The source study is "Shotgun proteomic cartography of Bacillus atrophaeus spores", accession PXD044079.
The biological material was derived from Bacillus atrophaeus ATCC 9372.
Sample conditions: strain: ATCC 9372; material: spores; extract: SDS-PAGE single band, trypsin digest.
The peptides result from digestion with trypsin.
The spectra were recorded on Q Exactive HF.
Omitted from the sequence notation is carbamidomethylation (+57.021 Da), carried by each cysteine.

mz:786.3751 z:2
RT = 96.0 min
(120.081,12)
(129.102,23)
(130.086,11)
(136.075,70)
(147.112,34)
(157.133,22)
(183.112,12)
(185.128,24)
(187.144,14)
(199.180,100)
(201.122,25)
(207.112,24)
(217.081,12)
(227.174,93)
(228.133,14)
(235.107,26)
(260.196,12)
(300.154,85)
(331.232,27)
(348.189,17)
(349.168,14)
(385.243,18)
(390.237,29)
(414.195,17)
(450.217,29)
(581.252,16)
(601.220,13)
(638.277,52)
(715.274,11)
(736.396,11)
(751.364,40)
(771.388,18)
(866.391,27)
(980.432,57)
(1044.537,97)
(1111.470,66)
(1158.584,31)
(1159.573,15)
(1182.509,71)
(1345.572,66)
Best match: ILYAMNDLGMTSDK (confidence 99%)
Chemical formula: C67H110N16O23S2
Calculated monoisotopic mass: 1570.7371 Da
Source protein: DNA gyrase subunit A (gyrA, A0ABM5M3A3)
Residues: 49-62
Measured neutral mass: 1570.736 Da
Residues the ladder does not order: S12-D13
Explained peaks:
147.112 y1 +K
349.168 y3 +SD
450.217 y4 +T
581.252 y5 +M
638.277 y6 +G
751.364 y7 +L
866.391 y8 +D
980.432 y9 +N
1111.470 y10 +M
1182.509 y11 +A
1345.572 y12 +Y
227.174 b2 +IL
390.237 b3 +Y
129.102 y1-H2O
130.086 y1-NH3
199.180 a2
207.112 int YA-CO
235.107 int YA
348.189 int LYA
136.075 immonium Y
Another precursor seems to contribute: IADINPDCEVIALK/2 at m/z 785.91, with b2 185.128, y2 260.196, b3 300.154, y3 331.232, y9 1044.537, y10 1158.584